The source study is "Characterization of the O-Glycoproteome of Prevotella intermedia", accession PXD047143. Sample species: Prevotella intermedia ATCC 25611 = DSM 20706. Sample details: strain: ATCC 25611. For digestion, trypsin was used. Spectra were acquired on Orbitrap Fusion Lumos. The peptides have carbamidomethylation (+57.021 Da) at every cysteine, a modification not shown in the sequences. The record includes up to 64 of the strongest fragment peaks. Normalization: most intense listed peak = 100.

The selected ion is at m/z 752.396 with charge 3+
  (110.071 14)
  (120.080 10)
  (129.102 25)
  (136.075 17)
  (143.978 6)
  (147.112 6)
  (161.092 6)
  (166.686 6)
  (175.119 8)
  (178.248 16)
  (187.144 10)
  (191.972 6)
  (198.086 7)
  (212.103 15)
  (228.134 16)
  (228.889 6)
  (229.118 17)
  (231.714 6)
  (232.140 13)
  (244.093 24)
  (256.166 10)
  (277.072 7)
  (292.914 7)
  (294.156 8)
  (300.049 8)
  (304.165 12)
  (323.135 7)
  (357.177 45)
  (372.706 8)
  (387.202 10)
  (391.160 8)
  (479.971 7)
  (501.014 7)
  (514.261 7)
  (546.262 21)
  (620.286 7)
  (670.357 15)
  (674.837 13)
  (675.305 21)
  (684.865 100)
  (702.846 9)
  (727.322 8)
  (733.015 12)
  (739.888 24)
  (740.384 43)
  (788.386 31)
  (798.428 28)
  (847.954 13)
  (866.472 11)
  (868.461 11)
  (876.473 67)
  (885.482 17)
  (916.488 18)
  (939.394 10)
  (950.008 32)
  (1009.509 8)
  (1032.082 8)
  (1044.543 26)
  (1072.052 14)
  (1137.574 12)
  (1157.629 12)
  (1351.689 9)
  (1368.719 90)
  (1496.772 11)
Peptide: IDQFGVVQPNIQKLEGQEGR 0.99
Modifications: none; Elemental formula: C98H159N29O32; Theoretical neutral mass: 2254.1706 Da; Cleavages seen: 14 of 19; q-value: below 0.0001; Observed mass: 2254.166 Da; Order not shown by the fragments: I1-D2, G5-V6, P9-N10, G16-E18
Ions assigned:
| m/z | ion |
|---|---|
| 175.119 | y1+ |
| 232.140 | y2+ |
| 546.262 | y5+ |
| 675.305 | y6+ |
| 788.386 | y7+ |
| 916.488 | y8+ |
| 1044.543 | y9+ |
| 1157.629 | y10+ |
| 1368.719 | y12+ |
| 684.865 | y12++ |
| 1496.772 | y13+ |
| 798.428 | y14++ |
| 876.473 | y16++ |
| 950.008 | y17++ |
| 229.118 | b2+ |
| 357.177 | b3+ |
| 514.261 | y9-NH3++ |
| 1351.689 | y12-NH3+ |
| 739.888 | y13-H2O++ |
| 740.384 | y13-NH3++ |
| 212.103 | int. PN |
| 228.134 | int. VQ |
| 244.093 | int. DQ |
| 256.166 | int. GVV |
| 304.165 | int. FGV |
| 391.160 | int. DQF |
| 120.080 | imm F |